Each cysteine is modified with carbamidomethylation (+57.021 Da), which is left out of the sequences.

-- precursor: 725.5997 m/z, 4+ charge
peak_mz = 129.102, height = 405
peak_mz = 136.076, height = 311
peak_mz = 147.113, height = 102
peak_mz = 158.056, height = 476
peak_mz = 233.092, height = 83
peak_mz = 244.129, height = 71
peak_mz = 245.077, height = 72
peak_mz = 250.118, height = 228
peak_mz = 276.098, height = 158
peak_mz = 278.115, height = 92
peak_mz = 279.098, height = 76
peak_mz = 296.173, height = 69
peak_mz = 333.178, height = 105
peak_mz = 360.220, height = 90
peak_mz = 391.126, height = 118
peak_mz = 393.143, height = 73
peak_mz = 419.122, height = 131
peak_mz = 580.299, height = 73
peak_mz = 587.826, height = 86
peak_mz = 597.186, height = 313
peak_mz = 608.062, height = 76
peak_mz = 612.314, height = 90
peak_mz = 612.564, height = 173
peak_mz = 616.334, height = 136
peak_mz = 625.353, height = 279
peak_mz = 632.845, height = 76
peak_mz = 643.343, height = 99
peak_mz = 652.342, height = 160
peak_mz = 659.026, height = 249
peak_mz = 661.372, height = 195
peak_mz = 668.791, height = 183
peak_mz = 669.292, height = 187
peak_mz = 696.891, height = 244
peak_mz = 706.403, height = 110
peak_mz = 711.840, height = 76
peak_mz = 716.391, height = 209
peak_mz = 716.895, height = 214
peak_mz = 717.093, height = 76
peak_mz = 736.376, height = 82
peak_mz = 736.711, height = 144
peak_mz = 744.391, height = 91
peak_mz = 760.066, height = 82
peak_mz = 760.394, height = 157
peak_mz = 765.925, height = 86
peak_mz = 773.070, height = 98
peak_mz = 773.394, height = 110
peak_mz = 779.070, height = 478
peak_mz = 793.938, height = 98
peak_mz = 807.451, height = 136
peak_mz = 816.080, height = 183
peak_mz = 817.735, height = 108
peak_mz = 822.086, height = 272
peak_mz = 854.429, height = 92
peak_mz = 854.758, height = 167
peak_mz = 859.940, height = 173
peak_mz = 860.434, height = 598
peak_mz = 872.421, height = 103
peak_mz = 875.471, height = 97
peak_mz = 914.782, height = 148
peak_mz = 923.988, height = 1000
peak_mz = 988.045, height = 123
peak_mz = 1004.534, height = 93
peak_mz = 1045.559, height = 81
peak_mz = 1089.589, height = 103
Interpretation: unknown
Observed mass: 2898.370 Da

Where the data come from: The sample was prepared from Trichoplusia ni. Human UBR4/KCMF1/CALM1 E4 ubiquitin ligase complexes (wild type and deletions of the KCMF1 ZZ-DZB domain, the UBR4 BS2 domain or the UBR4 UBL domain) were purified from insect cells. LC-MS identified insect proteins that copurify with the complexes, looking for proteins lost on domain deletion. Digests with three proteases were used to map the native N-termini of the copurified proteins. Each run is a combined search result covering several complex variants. Sample details: strain: High Five cells; material: purified recombinant human UBR4/KCMF1/CALM1 complex with copurified insect proteins; extract: HisTrap affinity and size-exclusion purification. The digestion used trypsin. Spectra were recorded on Orbitrap Exploris 480 using HCD fragmentation.